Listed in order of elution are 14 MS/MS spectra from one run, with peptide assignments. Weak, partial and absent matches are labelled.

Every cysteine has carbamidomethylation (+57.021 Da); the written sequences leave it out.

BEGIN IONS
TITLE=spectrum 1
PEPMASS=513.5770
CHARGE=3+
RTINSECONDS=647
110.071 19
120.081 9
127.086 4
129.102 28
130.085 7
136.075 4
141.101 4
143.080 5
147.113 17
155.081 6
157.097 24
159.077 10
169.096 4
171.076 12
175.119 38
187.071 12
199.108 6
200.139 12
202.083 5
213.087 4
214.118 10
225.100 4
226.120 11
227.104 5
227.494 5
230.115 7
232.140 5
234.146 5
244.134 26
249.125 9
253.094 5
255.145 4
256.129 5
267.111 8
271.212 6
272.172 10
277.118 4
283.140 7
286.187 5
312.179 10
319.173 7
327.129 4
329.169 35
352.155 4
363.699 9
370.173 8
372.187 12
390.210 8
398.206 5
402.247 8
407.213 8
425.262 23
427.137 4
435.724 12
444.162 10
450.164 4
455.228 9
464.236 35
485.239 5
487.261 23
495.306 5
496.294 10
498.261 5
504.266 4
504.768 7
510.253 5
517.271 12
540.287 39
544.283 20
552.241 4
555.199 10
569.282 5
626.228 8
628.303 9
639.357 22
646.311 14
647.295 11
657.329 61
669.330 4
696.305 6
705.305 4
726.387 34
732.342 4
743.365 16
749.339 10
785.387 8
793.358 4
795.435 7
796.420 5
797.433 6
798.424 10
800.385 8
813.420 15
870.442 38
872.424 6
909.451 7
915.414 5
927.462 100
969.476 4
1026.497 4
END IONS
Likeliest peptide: GETGPAGPSGAP(ox)GPAGSR (probable)
Peak identities: 657.329 (y7), 175.119 (y1), 329.169 (y7^2+), 244.134 (y5^2+), 487.261 (y5), 544.283 (y6), 187.071 (b2), 226.120 (int. GPA), 159.077 (a2), 785.387 (y9), 390.210 (y4), 319.173 (y3), 283.140 (int. GPAG), 872.424 (y10), 256.129 (int. TGP), 485.239 (y11^2+), 552.241 (b7-18), 969.476 (y11), 1026.497 (y12), 732.342 (y17-18^2+), 327.129 (b4-18)

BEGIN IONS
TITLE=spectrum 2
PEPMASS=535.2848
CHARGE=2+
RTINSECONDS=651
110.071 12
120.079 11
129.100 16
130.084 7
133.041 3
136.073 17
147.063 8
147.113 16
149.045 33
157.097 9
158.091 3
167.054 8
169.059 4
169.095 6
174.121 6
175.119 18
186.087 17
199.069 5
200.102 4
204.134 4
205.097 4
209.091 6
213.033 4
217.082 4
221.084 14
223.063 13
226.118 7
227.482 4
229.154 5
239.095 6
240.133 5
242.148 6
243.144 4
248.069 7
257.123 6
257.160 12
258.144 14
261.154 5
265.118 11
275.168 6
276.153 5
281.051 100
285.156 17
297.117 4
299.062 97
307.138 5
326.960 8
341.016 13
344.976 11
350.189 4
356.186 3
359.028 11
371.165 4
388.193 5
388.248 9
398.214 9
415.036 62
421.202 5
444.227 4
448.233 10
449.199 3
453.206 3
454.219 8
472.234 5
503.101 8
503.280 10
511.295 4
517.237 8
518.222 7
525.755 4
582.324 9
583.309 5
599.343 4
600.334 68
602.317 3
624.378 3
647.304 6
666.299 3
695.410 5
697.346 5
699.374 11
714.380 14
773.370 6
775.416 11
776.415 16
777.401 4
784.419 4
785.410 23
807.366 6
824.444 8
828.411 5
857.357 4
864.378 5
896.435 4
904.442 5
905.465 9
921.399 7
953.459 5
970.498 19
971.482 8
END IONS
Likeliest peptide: VGQANPN(deam)LQK (probable)
Peak identities: 600.334 (y5), 785.410 (y7), 970.498 (y9), 285.156 (b3), 129.100 (a2), 147.113 (y1), 258.144 (y2-17), 714.380 (y6), 257.160 (a3), 503.280 (y4), 157.097 (b2), 388.248 (y3), 905.465 (b9-18), 130.084 (y1-17), 275.168 (y2), 257.123 (int. GQA), 583.309 (y5-17), 697.346 (y6-17), 953.459 (y9-17), 371.165 (int. GQAN), 896.435 (y8-17), 777.401 (b8-18), 453.206 (b5-17), 356.186 (b4)

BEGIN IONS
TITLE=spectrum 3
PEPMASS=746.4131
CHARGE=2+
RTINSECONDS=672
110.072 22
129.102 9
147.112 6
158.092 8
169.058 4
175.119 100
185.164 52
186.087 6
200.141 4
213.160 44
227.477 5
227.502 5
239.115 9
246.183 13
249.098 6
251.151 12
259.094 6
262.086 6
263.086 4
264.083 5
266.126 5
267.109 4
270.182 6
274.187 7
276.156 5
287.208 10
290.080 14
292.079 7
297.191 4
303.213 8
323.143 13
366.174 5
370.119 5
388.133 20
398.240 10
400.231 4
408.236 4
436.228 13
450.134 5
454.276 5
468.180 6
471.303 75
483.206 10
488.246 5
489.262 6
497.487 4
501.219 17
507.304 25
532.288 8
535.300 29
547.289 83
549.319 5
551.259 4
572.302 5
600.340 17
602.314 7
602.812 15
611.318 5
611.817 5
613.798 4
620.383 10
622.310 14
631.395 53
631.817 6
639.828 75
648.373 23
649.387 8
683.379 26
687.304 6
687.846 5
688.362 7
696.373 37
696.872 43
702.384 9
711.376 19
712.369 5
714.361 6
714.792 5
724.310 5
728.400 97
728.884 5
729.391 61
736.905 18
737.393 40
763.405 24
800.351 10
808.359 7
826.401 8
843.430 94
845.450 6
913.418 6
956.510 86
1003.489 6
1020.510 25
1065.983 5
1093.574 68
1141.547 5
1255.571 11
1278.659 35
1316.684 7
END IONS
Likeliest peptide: VLGQHLDQEPAKR isolated at M+1 (secure)
Peak identities: 175.119 (y1), 728.400 (y6), 843.430 (y7), 956.510 (y8), 547.289 (y9^2+), 471.303 (y4), 639.828 (y11^2+), 1093.574 (y9), 185.164 (a2), 213.160 (b2), 696.872 (y12^2+ isotope), 737.393 (precursor-17^2+), 696.373 (y12^2+), 1278.659 (y11), 535.300 (b5), 1020.510 (b9), 507.304 (a5), 763.405 (b7), 648.373 (b6), 110.072 (Imm-H), 711.376 (y6-17), 736.905 (precursor-18^2+), 600.340 (y5), 602.812 (y10-17^2+), 323.143 (int. GQH), 436.228 (int. LGQH), 251.151 (int. HL), 620.383 (a6), 398.240 (b4), 826.401 (y7-17), 158.092 (y1-17), 303.213 (y2), 1316.684 (b12), 602.314 (y10-18^2+), 186.087 (int. GQ), 1003.489 (b9-17), 270.182 (b3), 611.817 (y10^2+ isotope), 366.174 (int. HLD), 454.276 (y4-17), 266.126 (int. QH), 611.318 (y10^2+), 297.191 (int. PAK)

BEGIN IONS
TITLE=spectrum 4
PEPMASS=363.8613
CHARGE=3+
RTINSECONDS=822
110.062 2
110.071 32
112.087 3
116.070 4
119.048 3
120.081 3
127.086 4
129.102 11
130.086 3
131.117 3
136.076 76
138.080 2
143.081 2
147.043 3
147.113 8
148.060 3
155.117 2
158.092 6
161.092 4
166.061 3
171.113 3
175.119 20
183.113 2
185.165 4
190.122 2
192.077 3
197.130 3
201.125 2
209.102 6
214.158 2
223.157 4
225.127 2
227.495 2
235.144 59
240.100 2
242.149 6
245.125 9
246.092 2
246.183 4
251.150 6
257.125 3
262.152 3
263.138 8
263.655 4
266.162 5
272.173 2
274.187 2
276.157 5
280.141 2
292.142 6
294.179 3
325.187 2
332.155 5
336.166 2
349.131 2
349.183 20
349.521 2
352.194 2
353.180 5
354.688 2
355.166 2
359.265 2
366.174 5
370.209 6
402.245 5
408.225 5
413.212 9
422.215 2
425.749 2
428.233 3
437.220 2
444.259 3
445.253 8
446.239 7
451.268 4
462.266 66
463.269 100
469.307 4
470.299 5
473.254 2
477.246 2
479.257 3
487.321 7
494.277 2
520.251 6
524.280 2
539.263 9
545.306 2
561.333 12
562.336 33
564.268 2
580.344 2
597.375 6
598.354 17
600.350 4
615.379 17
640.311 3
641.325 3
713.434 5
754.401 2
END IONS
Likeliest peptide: (+26)-TAHIDIHKE (outside chance)
Peak identities: 110.071 (Imm-H), 413.212 (y3), 446.239 (y7^2+), 276.157 (y2), 263.655 (y4^2+), 171.113 (a2), 148.060 (y1), 641.325 (y5), 225.127 (b4^2+), 336.166 (b3), 564.268 (b5), 754.401 (y6)

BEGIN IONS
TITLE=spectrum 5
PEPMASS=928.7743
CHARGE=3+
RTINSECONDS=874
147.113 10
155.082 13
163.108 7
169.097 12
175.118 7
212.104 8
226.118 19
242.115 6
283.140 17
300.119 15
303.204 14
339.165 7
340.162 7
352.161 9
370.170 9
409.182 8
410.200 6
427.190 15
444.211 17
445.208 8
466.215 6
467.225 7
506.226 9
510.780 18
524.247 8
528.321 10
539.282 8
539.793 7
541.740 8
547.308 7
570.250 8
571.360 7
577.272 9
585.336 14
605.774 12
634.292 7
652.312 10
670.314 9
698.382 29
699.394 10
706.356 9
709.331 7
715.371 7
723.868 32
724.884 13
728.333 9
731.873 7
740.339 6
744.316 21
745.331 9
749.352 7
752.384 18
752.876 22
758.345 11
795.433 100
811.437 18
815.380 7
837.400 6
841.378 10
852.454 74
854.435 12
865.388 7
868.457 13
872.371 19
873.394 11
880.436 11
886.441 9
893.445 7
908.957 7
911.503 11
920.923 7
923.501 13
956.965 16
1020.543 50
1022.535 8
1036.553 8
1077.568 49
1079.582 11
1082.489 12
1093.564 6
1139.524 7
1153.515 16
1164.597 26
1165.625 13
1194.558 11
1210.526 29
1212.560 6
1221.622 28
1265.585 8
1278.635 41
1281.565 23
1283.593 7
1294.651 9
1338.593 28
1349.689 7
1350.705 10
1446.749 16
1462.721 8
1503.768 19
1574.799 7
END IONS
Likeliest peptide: GAP(ox)GEKGEGGP(ox)P(ox)GAAGPAGGSGPAGPP(ox)GPQGVK (outside chance)
Peak identities: 795.433 (y8), 852.454 (y9), 1020.543 (y11), 1077.568 (y12), 1278.635 (y15), 723.868 (y17^2+), 1210.526 (b14), 698.382 (y7), 1221.622 (y14), 1338.593 (b16), 1164.597 (y13), 1281.565 (b15), 226.118 (int. PQ), 1503.768 (y18), 752.384 (y18^2+), 510.780 (y11^2+), 444.211 (int. EKGE), 283.140 (int. GPQ), 1446.749 (y17), 427.190 (int. PAGGSG), 300.119 (int. P(ox)GE), 585.336 (y6), 303.204 (y3), 155.082 (int. GP), 923.501 (y10), 169.097 (int. PA), 605.774 (b14^2+), 1082.489 (b12), 147.113 (y1), 528.321 (y5), 370.170 (int. P(ox)GAAG), 745.331 (b18-17^2+), 539.282 (y12^2+), 570.250 (b13^2+), 541.740 (b12^2+), 467.225 (int. P(ox)GAAGP), 340.162 (int. GPQG), 1574.799 (y19), 709.331 (b17-18^2+), 715.371 (y17-17^2+), 339.165 (int. AGPP(ox)), 1349.689 (y16), 242.115 (b3)

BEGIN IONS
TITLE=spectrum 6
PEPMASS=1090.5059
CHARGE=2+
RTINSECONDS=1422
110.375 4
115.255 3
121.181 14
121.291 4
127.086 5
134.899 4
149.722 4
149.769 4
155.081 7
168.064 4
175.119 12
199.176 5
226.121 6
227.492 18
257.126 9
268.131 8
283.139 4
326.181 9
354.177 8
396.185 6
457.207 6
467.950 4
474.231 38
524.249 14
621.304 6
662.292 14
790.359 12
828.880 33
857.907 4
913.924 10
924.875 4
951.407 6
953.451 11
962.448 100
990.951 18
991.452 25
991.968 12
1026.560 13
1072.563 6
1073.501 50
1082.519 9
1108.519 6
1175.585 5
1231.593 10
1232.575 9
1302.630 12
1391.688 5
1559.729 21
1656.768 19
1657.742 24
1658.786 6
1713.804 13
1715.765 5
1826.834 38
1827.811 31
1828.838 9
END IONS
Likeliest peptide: GAAGPP(ox)GPP(ox)GSAGTP(ox)GLQGMP(ox)GER (favoured)
Peak identities: 962.448 (y20^2+), 1073.501 (y10), 474.231 (y4), 1826.834 (y19), 828.880 (y17^2+), 991.452 (y21^2+ isotope), 1559.729 (y16), 1656.768 (y17), 990.951 (y21^2+), 524.249 (b7), 662.292 (y6), 1713.804 (y18), 790.359 (y7), 1302.630 (y13), 175.119 (y1), 953.451 (y20-18^2+), 1231.593 (y12), 913.924 (y19^2+), 326.181 (a5), 257.126 (b4), 268.131 (int. GPP(ox)), 354.177 (b5), 155.081 (int. GP), 457.207 (y4-17), 226.121 (int. AGP), 621.304 (b8), 127.086 (int. GP-28)

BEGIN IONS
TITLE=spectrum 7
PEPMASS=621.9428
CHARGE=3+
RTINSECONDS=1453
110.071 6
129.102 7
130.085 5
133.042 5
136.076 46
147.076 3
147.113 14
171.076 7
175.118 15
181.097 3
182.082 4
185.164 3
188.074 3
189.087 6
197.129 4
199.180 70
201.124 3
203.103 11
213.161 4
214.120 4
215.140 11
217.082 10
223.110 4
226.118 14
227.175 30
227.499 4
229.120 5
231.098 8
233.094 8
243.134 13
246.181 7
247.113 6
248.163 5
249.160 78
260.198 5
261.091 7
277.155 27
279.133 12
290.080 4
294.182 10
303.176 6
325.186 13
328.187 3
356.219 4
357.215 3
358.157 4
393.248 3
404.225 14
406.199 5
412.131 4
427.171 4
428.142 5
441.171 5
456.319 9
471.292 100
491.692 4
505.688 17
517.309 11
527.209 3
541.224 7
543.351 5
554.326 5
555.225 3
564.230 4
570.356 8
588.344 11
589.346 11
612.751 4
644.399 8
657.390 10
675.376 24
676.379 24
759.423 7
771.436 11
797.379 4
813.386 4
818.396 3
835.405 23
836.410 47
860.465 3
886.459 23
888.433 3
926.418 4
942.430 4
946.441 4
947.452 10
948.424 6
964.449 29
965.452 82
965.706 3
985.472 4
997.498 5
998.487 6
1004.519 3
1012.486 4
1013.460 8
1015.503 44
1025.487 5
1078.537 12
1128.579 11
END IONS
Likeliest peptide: MESYCTSGSTDTSPVIK isolated at M+1 (probable)
Peak identities: 136.076 (Imm-Y), 147.113 (y1), 456.319 (y4), 233.094 (a2), 644.399 (y6), 261.091 (b2), 759.423 (y7), 129.102 (y1-18), 260.198 (y2), 543.351 (y5), 130.085 (y1-17), 133.042 (Imm-C(cam)), 860.465 (y8), 1004.519 (y10)

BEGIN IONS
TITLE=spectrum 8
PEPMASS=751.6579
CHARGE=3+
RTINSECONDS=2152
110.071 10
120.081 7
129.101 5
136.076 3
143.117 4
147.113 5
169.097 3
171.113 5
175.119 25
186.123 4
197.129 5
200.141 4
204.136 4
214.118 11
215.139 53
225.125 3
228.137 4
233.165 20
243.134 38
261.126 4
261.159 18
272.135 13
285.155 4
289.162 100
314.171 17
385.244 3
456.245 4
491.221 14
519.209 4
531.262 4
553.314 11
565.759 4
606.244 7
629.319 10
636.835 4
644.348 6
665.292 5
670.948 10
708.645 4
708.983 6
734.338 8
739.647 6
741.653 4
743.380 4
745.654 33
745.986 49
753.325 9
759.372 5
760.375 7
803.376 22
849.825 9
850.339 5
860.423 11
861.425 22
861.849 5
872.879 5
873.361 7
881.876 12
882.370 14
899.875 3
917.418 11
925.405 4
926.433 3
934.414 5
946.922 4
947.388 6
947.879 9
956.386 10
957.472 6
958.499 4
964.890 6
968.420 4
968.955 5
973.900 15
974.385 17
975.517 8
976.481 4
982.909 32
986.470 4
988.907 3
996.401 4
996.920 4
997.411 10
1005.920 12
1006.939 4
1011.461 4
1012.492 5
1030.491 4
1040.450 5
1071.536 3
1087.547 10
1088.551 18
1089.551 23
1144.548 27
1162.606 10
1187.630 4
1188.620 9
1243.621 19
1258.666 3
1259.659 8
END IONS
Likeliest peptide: not identified

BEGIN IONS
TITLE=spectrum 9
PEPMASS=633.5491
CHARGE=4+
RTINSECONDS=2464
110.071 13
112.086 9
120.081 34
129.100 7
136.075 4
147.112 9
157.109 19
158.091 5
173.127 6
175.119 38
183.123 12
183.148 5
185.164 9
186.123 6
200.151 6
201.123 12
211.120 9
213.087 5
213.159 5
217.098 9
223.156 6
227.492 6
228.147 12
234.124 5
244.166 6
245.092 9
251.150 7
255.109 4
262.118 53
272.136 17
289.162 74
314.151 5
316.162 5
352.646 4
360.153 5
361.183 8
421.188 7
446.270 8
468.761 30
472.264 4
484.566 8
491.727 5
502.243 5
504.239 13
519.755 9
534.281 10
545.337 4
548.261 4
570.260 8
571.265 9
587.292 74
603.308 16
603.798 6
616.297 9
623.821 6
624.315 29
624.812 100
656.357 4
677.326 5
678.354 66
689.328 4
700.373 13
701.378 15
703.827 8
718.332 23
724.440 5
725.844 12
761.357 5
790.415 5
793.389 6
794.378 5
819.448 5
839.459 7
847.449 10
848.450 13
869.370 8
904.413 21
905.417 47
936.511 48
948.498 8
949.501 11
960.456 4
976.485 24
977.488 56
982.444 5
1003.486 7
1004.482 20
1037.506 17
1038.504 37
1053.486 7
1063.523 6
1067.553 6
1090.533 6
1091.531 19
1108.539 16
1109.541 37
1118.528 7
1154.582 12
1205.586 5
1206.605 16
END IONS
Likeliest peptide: HLHCSSFLVPLPSGGTEEVATVR plus a calcium ion in place of two protons (+37.947 Da), site not determined (uncertain)
Peak identities: 175.119 (y1), 120.081 (Imm-F), 157.109 (y1-18), 110.071 (Imm-H), 725.844 (y14^2+), 112.086 (Imm-R-17), 869.370 (b7), 446.270 (y4), 361.183 (b9^3+), 251.150 (b2), 421.188 (y7^2+), 223.156 (a2), 1063.523 (b9-18), 982.444 (b8), 677.326 (y13^2+), 491.727 (b8^2+), 158.091 (y1-17), 545.337 (y5), 352.646 (b6-18^2+)

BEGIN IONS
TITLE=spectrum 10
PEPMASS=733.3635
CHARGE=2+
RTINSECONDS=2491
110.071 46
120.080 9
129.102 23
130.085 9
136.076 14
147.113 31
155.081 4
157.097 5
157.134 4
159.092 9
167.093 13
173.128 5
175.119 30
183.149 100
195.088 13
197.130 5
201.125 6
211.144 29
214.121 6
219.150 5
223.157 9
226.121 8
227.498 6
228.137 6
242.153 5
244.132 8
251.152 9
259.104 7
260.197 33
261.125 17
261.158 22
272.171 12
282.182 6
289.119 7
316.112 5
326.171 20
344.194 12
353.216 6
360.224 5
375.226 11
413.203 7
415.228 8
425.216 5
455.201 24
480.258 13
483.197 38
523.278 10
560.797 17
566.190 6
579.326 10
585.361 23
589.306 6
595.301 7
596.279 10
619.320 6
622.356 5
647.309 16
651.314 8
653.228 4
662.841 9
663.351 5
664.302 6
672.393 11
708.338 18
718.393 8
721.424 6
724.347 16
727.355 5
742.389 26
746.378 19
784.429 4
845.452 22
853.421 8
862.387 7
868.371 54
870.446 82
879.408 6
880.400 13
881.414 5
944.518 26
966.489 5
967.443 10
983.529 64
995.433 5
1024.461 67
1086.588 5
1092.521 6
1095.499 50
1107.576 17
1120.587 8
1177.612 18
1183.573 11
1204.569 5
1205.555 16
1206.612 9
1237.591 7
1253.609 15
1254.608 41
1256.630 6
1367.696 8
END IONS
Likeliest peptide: (+26)-DFGHIQYVAAYR (probable)
Peak identities: 870.446 (y7), 983.529 (y8), 110.071 (Imm-H), 483.197 (b4), 175.119 (y1), 742.389 (y6), 455.201 (a4), 1177.612 (y10), 261.125 (a2), 560.797 (y9^2+), 724.347 (b6), 136.076 (Imm-Y), 480.258 (y4), 596.279 (b5), 579.326 (y5), 662.841 (y11^2+), 120.080 (Imm-F), 853.421 (y7-17), 1120.587 (y9), 289.119 (b2), 589.306 (y10^2+), 966.489 (y8-17)

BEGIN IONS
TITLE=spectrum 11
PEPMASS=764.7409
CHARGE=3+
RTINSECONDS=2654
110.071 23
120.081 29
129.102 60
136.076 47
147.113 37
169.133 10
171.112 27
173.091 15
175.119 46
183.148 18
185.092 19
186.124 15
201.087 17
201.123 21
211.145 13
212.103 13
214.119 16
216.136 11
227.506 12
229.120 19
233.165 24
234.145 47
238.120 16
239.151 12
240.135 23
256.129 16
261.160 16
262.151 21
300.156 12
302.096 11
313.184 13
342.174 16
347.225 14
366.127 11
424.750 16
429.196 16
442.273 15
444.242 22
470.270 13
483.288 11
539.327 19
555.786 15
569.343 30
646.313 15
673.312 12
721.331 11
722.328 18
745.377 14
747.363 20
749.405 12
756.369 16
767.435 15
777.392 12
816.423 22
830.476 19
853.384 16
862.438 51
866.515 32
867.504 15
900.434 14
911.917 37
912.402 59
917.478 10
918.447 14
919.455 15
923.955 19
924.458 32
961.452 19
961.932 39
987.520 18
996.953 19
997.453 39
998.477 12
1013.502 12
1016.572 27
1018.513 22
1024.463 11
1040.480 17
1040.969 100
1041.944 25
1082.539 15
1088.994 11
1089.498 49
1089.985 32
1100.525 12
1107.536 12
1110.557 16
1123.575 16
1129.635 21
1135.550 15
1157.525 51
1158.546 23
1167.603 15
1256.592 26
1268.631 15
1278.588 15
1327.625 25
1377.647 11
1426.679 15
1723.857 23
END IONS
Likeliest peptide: KQNVVPTVVAVGSDVDTDVLSK and a sodium ion in place of a proton (+21.982 Da), position not fixed by the fragments (probable)
Peak identities: 129.102 (y1-18), 1157.525 (y11), 862.438 (y17^2+), 234.145 (y2), 147.113 (y1), 866.515 (b8), 924.458 (b18^2+ isotope), 569.343 (b5), 120.081 (b2-18^2+), 1256.592 (y12), 1327.625 (y13), 1723.857 (y17), 240.135 (b2-17), 1018.513 (y20^2+), 923.955 (b18^2+), 342.174 (int. QNV), 424.750 (b8-18^2+), 767.435 (b7), 1082.539 (y21^2+), 442.273 (a4), 1426.679 (y14), 347.225 (y3), 313.184 (int. NVV), 470.270 (b4), 239.151 (b2-18), 777.392 (y7), 1100.525 (y10), 749.405 (b15-18^2+), 483.288 (b9^2+), 216.136 (y2-18)

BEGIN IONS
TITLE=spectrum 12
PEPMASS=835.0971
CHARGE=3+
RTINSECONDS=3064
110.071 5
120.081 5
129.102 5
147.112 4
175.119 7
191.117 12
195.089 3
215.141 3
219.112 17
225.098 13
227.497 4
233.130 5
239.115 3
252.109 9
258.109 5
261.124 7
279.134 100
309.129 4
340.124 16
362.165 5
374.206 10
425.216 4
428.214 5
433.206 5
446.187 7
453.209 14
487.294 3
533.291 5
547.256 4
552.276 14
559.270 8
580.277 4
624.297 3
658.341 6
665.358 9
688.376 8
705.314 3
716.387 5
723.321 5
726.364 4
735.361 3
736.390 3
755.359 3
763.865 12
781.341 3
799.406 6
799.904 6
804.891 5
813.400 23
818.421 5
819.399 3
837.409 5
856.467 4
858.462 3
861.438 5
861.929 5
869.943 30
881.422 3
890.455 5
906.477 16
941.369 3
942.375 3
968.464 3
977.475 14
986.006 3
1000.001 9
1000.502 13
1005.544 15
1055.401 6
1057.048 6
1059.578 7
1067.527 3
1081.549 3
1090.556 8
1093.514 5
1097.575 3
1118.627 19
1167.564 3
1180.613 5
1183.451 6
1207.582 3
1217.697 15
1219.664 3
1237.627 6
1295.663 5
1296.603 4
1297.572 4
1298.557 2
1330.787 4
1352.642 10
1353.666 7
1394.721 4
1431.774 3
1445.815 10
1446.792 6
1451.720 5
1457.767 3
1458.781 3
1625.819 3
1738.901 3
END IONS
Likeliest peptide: NHGHIVTVASVCGHGVIPYLIPY (secure)
Peak identities: 279.134 (y2), 869.943 (b17^2+), 813.400 (b16^2+), 1000.502 (b19^2+ isotope), 763.865 (b15^2+), 374.206 (y3-18), 252.109 (b2), 1000.001 (b19^2+), 559.270 (b5), 261.124 (y2-18), 446.187 (b4), 658.341 (b6), 1451.720 (b14-18), 861.438 (b17-17^2+), 110.071 (Imm-H), 804.891 (b16-17^2+), 726.364 (b14-18^2+), 309.129 (b3), 735.361 (b14^2+), 755.359 (b15-17^2+), 1625.819 (b16), 1738.901 (b17), 858.462 (b8), 1097.575 (b11-18), 487.294 (y4-18)

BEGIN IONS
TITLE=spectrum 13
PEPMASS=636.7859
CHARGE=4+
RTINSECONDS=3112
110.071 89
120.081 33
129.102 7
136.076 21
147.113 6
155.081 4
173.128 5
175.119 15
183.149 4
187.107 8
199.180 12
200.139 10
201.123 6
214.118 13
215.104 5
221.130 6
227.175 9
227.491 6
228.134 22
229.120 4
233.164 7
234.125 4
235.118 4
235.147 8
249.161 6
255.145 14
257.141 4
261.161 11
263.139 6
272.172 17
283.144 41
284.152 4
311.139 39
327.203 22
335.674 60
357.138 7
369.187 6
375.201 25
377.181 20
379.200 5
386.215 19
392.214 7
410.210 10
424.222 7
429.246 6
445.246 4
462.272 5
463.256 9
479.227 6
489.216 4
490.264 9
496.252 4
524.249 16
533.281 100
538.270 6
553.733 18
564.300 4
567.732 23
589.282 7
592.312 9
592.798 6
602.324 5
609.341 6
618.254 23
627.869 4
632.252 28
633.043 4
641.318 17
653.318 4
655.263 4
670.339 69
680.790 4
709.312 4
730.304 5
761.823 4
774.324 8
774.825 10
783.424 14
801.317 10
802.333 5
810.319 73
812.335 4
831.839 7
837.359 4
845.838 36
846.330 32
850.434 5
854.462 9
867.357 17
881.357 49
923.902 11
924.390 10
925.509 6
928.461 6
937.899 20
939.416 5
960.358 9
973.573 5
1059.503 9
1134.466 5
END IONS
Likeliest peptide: FYVNLLCGEEPGSDAALHFNPR with a calcium ion in place of two protons (+37.947 Da); the site is not settled (probable)
Peak identities: 533.281 (y4), 110.071 (Imm-H), 670.339 (y5), 335.674 (y5^2+), 283.144 (a2), 311.139 (b2), 120.081 (Imm-F), 228.134 (int. NL), 327.203 (int. VNL), 136.076 (Imm-Y), 377.181 (int. YVN), 386.215 (y3), 272.172 (y2), 641.318 (y12^2+), 524.249 (b4), 175.119 (y1), 783.424 (y6), 255.145 (y2-17), 214.118 (int. VN), 199.180 (int. LL-28), 410.210 (b3), 200.139 (int. NL-28), 463.256 (y8^2+), 227.175 (int. LL), 490.264 (int. YVNL), 854.462 (y7), 392.214 (y6^2+), 357.138 (int. PGSD), 263.139 (int. YV), 369.187 (y3-17), 592.798 (y11^2+), 925.509 (y8), 1134.466 (b9), 496.252 (a4), 155.081 (int. PG), 653.318 (y5-17)

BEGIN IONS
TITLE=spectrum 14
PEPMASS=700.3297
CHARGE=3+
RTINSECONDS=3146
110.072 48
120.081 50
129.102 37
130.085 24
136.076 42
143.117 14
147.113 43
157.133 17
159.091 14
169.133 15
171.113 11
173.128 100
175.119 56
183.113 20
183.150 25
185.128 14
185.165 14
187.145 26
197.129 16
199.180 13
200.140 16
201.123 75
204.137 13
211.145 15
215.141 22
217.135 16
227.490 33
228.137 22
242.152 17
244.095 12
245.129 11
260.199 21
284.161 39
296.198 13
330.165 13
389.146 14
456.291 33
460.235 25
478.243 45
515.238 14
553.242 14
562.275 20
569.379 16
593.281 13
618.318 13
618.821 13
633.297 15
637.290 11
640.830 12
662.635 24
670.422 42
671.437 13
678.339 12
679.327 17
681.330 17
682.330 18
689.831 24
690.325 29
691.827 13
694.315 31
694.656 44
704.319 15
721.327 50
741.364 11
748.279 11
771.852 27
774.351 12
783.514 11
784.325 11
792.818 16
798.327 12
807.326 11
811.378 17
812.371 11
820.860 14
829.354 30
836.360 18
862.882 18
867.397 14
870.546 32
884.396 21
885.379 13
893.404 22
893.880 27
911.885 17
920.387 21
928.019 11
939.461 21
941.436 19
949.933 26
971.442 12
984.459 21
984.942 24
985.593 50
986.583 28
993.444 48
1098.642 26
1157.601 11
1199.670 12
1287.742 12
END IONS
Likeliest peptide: LSLQDAVSQGLIDQDMATR, carrying a calcium ion in place of two protons (+37.947 Da) at an undetermined site (probable)
Peak identities: 173.128 (a2), 201.123 (b2), 175.119 (y1), 721.327 (y6), 993.444 (y18^2+), 478.243 (y4), 694.656 (precursor-17^3+), 694.315 (precursor-18^3+), 829.354 (y15^2+), 949.933 (y17^2+), 460.235 (y4-18), 662.635 (y18^3+), 984.942 (y18-17^2+), 893.404 (y16^2+), 884.396 (y16-18^2+), 984.459 (y18-18^2+), 183.113 (b2-18), 941.436 (y17-17^2+), 836.360 (y7), 820.860 (y15-17^2+), 296.198 (b3-18), 593.281 (y5)

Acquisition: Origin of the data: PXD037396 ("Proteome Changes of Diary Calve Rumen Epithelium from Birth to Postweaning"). Species of origin: Bos taurus. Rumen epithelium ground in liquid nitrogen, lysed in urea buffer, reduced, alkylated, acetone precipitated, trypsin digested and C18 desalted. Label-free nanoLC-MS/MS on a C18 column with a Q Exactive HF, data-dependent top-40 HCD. The sample was digested using trypsin. Precursors were fragmented using HCD; instrument: Q Exactive HF.